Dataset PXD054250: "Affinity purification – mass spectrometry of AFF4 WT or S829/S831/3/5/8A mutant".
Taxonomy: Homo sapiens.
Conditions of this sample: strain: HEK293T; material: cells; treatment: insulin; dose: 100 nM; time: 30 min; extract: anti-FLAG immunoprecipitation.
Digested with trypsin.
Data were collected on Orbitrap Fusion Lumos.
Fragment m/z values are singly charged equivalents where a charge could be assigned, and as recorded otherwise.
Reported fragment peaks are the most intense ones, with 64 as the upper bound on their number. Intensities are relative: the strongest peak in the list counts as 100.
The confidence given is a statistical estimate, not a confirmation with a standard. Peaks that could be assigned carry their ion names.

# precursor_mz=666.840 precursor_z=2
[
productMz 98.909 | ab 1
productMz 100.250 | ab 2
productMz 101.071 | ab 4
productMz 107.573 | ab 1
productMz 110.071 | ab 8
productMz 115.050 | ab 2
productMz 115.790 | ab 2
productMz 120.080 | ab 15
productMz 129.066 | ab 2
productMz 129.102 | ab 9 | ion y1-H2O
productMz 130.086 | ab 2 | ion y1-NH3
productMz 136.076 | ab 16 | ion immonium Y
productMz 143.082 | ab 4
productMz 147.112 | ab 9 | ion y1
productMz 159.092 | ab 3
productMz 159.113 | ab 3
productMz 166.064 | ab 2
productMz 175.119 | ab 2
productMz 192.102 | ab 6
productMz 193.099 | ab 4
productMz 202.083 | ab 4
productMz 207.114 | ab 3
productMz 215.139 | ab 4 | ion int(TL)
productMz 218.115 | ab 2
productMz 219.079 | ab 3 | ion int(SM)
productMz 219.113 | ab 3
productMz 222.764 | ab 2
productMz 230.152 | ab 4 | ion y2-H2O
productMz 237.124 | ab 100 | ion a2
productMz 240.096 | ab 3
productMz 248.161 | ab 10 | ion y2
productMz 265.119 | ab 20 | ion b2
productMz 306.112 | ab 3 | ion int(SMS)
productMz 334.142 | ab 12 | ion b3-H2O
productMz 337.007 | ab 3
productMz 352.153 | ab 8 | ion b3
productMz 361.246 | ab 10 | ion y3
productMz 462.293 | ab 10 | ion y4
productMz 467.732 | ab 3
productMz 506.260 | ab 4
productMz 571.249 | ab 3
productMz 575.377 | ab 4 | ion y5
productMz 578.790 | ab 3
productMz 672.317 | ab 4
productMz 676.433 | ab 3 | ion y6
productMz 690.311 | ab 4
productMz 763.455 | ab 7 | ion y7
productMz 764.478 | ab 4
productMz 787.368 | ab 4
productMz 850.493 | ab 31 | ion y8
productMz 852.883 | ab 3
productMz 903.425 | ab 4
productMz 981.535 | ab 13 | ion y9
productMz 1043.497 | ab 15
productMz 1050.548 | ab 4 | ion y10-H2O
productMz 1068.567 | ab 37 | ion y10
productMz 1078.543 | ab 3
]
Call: TYSMSSTLTLTK
Probability correct: 99%
Also possible: -
Formula: C57H97N13O21S
Intensity explained: 71%
Precursor neutral mass: 1331.665 Da
Specificity: one end was not made by the enzyme
Stretches of unproven order: T1-Y2